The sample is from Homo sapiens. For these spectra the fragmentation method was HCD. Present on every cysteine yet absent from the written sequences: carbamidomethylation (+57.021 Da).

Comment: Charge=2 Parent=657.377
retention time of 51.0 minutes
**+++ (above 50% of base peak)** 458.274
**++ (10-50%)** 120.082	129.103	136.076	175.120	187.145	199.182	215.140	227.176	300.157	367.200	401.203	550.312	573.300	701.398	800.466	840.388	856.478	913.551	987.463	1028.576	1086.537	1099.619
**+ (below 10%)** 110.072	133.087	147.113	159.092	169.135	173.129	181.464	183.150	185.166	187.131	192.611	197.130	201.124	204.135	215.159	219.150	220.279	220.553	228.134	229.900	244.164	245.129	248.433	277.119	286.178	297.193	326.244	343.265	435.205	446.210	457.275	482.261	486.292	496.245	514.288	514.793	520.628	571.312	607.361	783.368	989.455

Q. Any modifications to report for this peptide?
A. No, none to report.

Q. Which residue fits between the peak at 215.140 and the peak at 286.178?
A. The distance between the peaks is 71.038, which fits the residue mass of alanine (A), 71.037.

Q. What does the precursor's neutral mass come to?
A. By the relation M = (m/z − 1.00728) × 2, M is 1312.739 Da.

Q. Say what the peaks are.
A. 458.27 y4 | 187.15 a2 | 800.47 y7 | 215.14 b2 | 701.40 y6 | 550.31 y10(2+) | 1099.62 y10 | 401.20 b4 | 1028.58 y9 | 856.48 b8 | 573.30 y5 | 913.55 y8 | 300.16 int(LAD) | 175.12 y1 | 286.18 b3 | 514.79 y9(2+) | 486.29 a5 | 457.28 y8(2+) | 514.29 b5 | 197.13 b2-H2O | 245.13 y2-NH3

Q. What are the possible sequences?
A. TLADIVKDPVSR
ID confidence: secure

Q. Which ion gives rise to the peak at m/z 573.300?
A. m/z 573.300 corresponds to y5, i.e. the last 5 residues (DPVSR), charge 1+.

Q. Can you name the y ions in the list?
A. y1, y4, y5, y6, y7, y8, y9 and y10.